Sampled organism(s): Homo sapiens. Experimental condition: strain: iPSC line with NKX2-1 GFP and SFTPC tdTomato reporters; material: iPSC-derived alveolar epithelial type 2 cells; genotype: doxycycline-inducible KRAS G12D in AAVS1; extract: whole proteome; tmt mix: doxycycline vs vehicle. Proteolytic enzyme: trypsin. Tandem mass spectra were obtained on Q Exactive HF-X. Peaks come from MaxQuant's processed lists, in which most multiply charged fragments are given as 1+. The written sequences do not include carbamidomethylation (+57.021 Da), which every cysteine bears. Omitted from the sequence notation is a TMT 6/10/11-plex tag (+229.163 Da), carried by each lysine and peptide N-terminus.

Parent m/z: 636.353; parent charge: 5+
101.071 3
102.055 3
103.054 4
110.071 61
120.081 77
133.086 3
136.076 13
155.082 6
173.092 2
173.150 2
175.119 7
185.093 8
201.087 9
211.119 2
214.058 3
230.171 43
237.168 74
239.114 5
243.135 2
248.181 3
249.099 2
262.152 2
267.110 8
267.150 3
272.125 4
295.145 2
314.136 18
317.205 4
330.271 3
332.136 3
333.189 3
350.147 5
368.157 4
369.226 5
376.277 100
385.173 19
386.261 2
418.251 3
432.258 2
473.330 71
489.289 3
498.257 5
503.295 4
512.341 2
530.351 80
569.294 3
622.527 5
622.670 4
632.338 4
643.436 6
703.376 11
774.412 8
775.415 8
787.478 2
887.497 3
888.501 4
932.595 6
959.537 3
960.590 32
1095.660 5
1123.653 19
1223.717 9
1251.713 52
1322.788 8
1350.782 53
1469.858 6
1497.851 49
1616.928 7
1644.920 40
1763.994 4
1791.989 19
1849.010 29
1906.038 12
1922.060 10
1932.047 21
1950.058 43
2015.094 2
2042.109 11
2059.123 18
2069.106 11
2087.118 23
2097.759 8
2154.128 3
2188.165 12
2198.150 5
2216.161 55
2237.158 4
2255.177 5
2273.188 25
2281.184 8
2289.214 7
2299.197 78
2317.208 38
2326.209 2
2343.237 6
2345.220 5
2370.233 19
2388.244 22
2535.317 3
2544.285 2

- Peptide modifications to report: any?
  The answer is no.

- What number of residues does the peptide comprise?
  Peptide length = 22 residues.

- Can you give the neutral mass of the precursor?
  The calculation (m/z − 1.00728) × 5 returns 3176.729 Da.

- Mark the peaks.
    376.28 y1 +K
  473.33 y2 +P
  237.17 y2++
  530.35 y3 +G
  643.44 y4 +L
  317.21 b1 +S
  418.25 b2 +T
  489.29 b3 +A
  960.59 b5 +NK
  1123.65 b6 +Y
  1251.71 b7 +Q
  1350.78 b8 +V
  1497.85 b9 +F
  1644.92 b10 +F
  1791.99 b11 +F
  1849.01 b12 +G
  1950.06 b13 +T
  2087.12 b14 +H
  2216.16 b15 +E
  2317.21 b16 +T
  2388.24 b17 +A
  2535.32 b18 +F
  512.34 y3-H2O
  887.50 b11-H2O++
  1932.05 b13-H2O
  2069.11 b14-H2O
  2198.15 b15-H2O
  2299.20 b16-H2O
  2370.23 b17-H2O
  932.60 a5
  1095.66 a6
  1223.72 a7
  1322.79 a8
  1469.86 a9
  1616.93 a10
  1763.99 a11
  1922.06 a13
  2059.12 a14
  2188.17 a15
  2289.21 a16
  155.08 int. GP
  173.09 int. TA
  211.12 int. TH-CO
  239.11 int. TH
  249.10 int. HE-H2O
  267.11 int. HE
  267.15 int. FF-CO
  295.15 int. FF
  350.15 int. THE-H2O
  368.16 int. THE
  101.07 imm Q
  102.06 imm E
  110.07 imm H
  120.08 imm F
  136.08 imm Y
  230.17 whole tag

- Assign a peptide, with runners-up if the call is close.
  STANKYQVFFFGTHETAFLGPK, 0.99

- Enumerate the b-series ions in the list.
  b1, b2, b3, b5, b6, b7, b8, b9, b10, b11, b12, b13, b14, b15, b16, b17 and b18.

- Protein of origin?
  Hepatoma-derived growth factor (HDGF, P51858), residues 40 to 61.

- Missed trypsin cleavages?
  The number of missed sites is 1: after K5.